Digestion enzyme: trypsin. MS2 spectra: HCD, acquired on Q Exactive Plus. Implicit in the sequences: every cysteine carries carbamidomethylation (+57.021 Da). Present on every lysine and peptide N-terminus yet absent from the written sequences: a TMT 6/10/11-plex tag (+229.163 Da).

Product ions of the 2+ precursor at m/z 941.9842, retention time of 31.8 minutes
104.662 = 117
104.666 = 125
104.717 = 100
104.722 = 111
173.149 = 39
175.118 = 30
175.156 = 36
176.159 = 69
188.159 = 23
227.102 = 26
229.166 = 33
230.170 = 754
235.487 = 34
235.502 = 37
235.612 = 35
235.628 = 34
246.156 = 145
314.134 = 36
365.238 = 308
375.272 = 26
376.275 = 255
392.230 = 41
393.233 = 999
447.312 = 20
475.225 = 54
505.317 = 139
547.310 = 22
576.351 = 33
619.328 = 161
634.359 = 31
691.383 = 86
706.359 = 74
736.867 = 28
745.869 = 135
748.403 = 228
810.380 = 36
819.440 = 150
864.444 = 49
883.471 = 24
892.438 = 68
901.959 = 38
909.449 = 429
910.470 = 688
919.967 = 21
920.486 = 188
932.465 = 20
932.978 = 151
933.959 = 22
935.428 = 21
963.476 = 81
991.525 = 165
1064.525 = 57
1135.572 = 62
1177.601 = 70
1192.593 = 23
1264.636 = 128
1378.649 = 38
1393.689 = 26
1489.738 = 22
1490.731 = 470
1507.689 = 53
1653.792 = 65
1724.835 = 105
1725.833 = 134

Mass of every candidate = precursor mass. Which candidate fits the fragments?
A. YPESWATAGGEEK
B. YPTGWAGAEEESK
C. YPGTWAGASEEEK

Best fit: A
b and y ions with a match: 21 for A, 6 for B and 10 for C.

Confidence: 99%
Identified fragments: y1 = 376.28, y2 = 505.32, y3 = 634.36, y4 = 691.38, y5 = 748.40, y6 = 819.44, y7 = 920.49, y8 = 991.53, y9 = 1177.60, y10 = 1264.64, y11 = 1393.69, y12 = 1490.73, y12^2 = 745.87, b1 = 393.23, b3 = 619.33, b4 = 706.36, b5 = 892.44, b6 = 963.48, b7 = 1064.53, b11 = 1378.65, b12 = 1507.69, y12-18^2 = 736.87, a1 = 365.24, a5 = 864.44, parent-18^2 = 932.98, PE internal = 227.10, PES internal = 314.13, cleaved tag = 230.17